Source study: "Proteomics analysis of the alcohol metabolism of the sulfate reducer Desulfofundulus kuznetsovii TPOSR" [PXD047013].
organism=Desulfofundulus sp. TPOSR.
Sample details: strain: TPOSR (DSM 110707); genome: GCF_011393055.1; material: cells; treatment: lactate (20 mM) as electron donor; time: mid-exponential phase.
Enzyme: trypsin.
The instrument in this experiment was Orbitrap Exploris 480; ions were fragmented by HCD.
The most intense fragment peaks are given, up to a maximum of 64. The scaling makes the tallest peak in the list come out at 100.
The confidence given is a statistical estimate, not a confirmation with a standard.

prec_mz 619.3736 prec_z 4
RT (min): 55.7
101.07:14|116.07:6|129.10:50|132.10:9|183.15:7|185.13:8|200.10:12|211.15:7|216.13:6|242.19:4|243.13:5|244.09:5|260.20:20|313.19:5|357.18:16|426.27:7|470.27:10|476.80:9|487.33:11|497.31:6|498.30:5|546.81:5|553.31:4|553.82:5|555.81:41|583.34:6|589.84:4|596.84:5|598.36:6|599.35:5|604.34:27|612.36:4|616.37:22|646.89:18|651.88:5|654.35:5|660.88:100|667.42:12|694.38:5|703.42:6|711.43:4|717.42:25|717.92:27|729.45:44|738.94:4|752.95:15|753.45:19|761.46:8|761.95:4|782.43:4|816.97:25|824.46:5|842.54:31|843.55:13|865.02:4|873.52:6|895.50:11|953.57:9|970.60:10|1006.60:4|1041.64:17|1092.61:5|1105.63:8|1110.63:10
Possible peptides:
1) KSPLAGLKEADPLLAQILENLKL (prob. 99%)
PTMs: none | Molecular formula: C113H196N28O33 | Monoisotopic mass: 2473.4520 Da | Precursor error: +5.4 ppm | Share of listed intensity explained: 77% | Backbone bonds with an ion: 17 of 22 | Protein: Uncharacterized protein (SAMN02745219_01418, A0A1M6FAE5) | Protein positions: 477-499 | Residues the ladder does not order: K1-S2, G6-L7, K8-A10, N20-L21
Peak identities:
101.07:14 [Q immonium]|116.07:6 [?]|129.10:50 [?]|132.10:9 [y1+]|183.15:7 [internal PL-CO]|185.13:8 [internal LA]|200.10:12 [internal AQ]|211.15:7 [internal PL]|216.13:6 [b2+]|242.19:4 [y2-H2O+]|243.13:5 [internal LE]|244.09:5 [internal EN]|260.20:20 [y2+]|313.19:5 [b3+]|357.18:16 [internal LEN]|426.27:7 [b4+]|470.27:10 [internal ILEN]|476.80:9 [y8-H2O++]|487.33:11 [y4+]|497.31:6 [b5+]|498.30:5 [b10++]|546.81:5 [b11-H2O++]|553.31:4 [?]|553.82:5 [?]|555.81:41 [b11++]|583.34:6 [?]|589.84:4 [?]|596.84:5 [?]|598.36:6 [y5-H2O+]|599.35:5 [y5-NH3+]|604.34:27 [b12++]|612.36:4 [?]|616.37:22 [y5+]|646.89:18 [?]|651.88:5 [b13-H2O++]|654.35:5 [?]|660.88:100 [b13++]|667.42:12 [b7+]|694.38:5 [?]|703.42:6 [?]|711.43:4 [?]|717.42:25 [b14++]|717.92:27 [b14++ 13C]|729.45:44 [y6+]|738.94:4 [?]|752.95:15 [b15++]|753.45:19 [b15++ 13C]|761.46:8 [?]|761.95:4 [?]|782.43:4 [?]|816.97:25 [b16++]|824.46:5 [?]|842.54:31 [y7+]|843.55:13 [?]|865.02:4 [?]|873.52:6 [b17++]|895.50:11 [?]|953.57:9 [y8-NH3+]|970.60:10 [y8+]|1006.60:4 [?]|1041.64:17 [y9+]|1092.61:5 [b11-H2O+]|1105.63:8 [?]|1110.63:10 [b11+]